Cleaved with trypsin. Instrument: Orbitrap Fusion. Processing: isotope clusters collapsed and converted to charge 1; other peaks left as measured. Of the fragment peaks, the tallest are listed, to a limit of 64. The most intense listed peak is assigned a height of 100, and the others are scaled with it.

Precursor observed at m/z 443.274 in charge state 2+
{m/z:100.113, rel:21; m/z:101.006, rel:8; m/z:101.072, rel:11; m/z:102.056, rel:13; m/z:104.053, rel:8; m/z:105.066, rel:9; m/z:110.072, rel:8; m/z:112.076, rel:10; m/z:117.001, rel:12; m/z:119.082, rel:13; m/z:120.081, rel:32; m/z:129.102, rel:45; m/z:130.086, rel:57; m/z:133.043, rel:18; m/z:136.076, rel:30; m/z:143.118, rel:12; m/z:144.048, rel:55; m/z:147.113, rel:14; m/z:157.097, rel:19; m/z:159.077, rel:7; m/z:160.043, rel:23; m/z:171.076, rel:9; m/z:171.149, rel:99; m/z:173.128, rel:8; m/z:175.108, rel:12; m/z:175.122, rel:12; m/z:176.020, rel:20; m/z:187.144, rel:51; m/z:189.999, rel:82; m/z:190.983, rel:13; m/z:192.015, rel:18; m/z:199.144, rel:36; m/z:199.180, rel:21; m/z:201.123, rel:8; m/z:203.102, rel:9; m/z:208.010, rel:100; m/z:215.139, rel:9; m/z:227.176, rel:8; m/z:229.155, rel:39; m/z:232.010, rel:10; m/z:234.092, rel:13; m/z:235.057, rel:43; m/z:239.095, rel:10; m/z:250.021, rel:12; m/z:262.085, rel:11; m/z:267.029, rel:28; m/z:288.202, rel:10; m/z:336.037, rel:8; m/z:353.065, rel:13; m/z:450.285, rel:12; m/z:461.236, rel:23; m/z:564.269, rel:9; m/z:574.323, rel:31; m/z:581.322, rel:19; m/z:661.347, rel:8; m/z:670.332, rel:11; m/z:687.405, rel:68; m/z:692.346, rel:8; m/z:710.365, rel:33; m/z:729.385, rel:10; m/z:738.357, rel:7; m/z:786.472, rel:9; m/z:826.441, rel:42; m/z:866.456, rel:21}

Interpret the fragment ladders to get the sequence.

Given a precursor m/z of 443.274 and a charge of 2+, the neutral mass equals 884.533 Da.

y-ion series, C-terminus onward, starting at 19.018 (water plus a proton):
y1 147.113: +128.095 = K
y(n) 461.236: +314.123 = tentatively Q + W, order unknown
y(n) 574.323: +113.087 = L/I
y(n) 687.405: +113.082 = L/I
y(n) 786.472: +99.067 = V
Between the last y ion and the whole peptide (MH+): 99.07 = V

From these steps alone: VVLL(314.123 Da)K. Any L could be I.

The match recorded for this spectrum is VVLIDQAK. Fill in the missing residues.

314.123 = DQA (calculated 314.123)
Peptide mass: 884.533 Da (calculated).

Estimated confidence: very high
Marked peaks: 147.11 (y1 +K); 461.24 (y4 +DQA); 574.32 (y5 +I); 687.41 (y6 +L); 786.47 (y7 +V); 199.14 (b2 +VV); 129.10 (y1-H2O); 130.09 (y1-NH3); 201.12 (y2-NH3); 171.15 (a2); 101.07 (imm. Q)